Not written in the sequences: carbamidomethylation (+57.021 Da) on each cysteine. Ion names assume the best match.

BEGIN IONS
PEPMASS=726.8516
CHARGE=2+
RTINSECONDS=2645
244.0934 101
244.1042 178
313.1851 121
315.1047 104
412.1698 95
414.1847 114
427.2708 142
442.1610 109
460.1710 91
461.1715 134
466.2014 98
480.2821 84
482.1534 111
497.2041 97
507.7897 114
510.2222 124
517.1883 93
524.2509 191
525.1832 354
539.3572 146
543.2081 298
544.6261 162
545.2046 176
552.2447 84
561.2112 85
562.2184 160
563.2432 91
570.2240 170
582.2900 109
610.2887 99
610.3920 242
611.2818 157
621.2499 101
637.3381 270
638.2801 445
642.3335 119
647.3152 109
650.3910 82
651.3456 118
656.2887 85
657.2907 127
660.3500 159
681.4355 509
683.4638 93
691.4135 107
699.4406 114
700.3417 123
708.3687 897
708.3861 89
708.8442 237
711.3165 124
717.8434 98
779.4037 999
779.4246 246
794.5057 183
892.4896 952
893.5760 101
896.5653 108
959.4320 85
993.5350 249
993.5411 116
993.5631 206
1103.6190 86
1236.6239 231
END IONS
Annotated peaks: int DQ at 244.0934; y3-H3PO4 at 313.1851; b4-H2O at 442.1610; b4 at 460.1710; y4 at 524.2509; y5-H3PO4 at 539.3572; b5-H2O at 543.2081; b5 at 561.2112; y6-H3PO4 at 610.3920; y5 at 637.3381; b6-H2O at 656.2887; y7-H3PO4 at 681.4355; y6 at 708.3687; precursor-H2O 2+ at 717.8434; y7 at 779.4037; y8-H3PO4 at 794.5057; y8 at 892.4896; y9 at 993.5350; y11 at 1236.6239
Hits: {"ESDQTLAALLS(ph)PK": 0.99}
PTMs: phosphorylation on S11 | Chemical formula: C59H102N15O25P | Error: -1.5 ppm | Intensity explained: 49% | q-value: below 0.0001 | Protein: Protein SON (SON, P18583) | Protein's organism: Homo sapiens | Measured neutral mass: 1451.689 Da | Order taken from the database: E1-S2, D3-Q4, L10-K13

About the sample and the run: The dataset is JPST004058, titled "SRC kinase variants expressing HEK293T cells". Source organism: Homo sapiens. The sample: strain: HEK293T; material: cell lysate; extract: TiO2 phosphopeptide enrichment. The enzyme used for digestion was trypsin.